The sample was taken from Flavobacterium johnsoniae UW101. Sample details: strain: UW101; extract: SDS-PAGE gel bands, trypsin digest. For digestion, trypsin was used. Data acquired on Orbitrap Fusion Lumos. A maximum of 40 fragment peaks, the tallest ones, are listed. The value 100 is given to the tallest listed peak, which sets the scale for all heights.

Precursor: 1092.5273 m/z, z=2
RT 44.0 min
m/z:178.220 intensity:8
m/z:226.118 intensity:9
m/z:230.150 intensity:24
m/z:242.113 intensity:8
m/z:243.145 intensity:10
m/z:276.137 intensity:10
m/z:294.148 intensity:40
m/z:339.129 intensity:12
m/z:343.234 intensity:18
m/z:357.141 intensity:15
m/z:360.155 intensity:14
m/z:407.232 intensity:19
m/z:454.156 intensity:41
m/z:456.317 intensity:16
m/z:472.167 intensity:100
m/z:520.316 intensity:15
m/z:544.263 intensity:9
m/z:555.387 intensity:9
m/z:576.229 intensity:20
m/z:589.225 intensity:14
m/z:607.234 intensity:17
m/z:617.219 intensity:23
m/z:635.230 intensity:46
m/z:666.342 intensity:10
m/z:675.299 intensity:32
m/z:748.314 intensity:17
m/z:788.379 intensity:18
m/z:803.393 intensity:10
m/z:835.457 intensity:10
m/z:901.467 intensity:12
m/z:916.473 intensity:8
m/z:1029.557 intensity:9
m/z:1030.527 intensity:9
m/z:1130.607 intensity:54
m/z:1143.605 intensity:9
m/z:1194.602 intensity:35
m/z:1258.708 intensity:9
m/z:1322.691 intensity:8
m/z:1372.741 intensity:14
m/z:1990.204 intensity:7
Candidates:
#1 [Acetyl]-AGADDYLNKPFDSEVLLM[Oxidation]K, 85%
Modified residues: acetylation on the N-terminus and oxidation on M18
Formula: C97H150N22O33S
Mass error: -2.6 ppm
Explained intensity: 83%
Bonds covered: 11 of 18
Organism: Flavobacterium johnsoniae
Precursor neutral mass: 2183.040 Da
Residues the ladder does not order: A1-A3, P10-D12, S13-V15, M18-K19
Labelled peaks:
mz,ion
294.148,y2
407.232,y3
520.316,y4
835.457,y7
1194.602,y10
1322.691,y11
242.113,b3
357.141,b4
472.167,b5
635.230,b6
748.314,b7
675.299,b12++
230.150,y2-CH4SO
276.137,y2-H2O
343.234,y3-CH4SO
456.317,y4-CH4SO
555.387,y5-CH4SO
1130.607,y10-CH4SO
1258.708,y11-CH4SO
1372.741,y12-CH4SO
339.129,b4-H2O
454.156,b5-H2O
617.219,b6-H2O
607.234,a6
243.145,NK internal
360.155,PFD internal
576.229,PFDSE internal